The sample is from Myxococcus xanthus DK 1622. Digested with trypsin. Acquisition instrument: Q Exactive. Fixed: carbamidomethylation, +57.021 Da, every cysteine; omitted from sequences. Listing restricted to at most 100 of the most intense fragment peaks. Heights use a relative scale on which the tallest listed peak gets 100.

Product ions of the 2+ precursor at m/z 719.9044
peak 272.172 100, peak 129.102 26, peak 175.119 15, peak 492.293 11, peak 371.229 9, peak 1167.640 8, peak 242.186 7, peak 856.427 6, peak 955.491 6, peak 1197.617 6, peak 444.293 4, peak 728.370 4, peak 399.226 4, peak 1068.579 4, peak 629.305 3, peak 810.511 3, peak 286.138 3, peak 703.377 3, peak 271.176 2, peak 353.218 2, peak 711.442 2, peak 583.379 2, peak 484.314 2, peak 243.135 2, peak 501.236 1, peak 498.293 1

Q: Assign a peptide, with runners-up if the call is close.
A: LKEIVQVQGGDPR, probability 99%

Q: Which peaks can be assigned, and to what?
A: {"y1 +R": 175.119, "y2 +P": 272.172, "y5 +GGD": 501.236, "y6 +Q": 629.305, "y7 +V": 728.370, "y8 +Q": 856.427, "y9 +V": 955.491, "y10 +I": 1068.579, "y11 +E": 1197.617, "b2 +LK": 242.186, "b3 +E": 371.229, "b4 +I": 484.314, "b5 +V": 583.379, "b6 +Q": 711.442, "b7 +V": 810.511, "b9++ +QG": 498.293, "b11 +GD": 1167.640, "b3-H2O": 353.218, "int EI": 243.135}

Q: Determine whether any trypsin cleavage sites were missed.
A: 1 (after K2).

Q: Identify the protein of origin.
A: thymidine phosphorylase (pdp, Q1D0H5), residues 309 to 321.